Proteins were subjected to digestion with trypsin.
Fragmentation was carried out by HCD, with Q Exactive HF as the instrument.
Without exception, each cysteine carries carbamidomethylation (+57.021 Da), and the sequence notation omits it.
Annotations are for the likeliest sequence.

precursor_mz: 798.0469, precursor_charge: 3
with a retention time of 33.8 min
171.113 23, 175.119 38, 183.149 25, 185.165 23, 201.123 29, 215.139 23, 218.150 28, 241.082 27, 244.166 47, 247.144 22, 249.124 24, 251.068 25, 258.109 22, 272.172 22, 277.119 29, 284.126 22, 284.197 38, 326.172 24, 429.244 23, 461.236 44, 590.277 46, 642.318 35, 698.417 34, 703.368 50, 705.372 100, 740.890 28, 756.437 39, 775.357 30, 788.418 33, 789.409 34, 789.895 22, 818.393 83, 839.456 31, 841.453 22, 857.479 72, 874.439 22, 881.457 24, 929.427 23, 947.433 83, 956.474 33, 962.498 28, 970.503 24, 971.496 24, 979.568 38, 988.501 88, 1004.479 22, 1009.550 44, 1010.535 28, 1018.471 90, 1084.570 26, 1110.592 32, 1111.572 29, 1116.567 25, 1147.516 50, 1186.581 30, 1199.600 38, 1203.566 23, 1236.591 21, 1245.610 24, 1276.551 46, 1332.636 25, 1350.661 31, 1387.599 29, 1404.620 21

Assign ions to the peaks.
ion	m/z
y2	218.150
y4	461.236
y5	590.277
y6	703.368
y7	818.393
y8	947.433
y9	1018.471
y10	1147.516
y11	1276.551
y12	1404.620
b7	756.437
b8	857.479
b8++	429.244
b9	988.501
b10	1116.567
b11	1245.610
y2-NH3	201.123
y8-H2O	929.427
y12-NH3	1387.599
b8-H2O	839.456
b9-H2O	970.503
b9-NH3	971.496
int TI	215.139
int QE	258.109

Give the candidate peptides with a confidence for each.
KLEGTINTMQEEAEDLENEAK [secure]

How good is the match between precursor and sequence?
Calculated m/z 798.0443 implies an error of +3.2 ppm.

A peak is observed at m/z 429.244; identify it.
The ion observed at m/z 429.244 is b8++. It represents the first 8 residues (KLEGTINT), charge 2+.

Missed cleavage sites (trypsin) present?
After K1; 1 in total.

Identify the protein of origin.
Myosin motor domain-containing protein (pdam_00004233, A0A3M6UH47, Pocillopora damicornis), residues 1715 to 1735.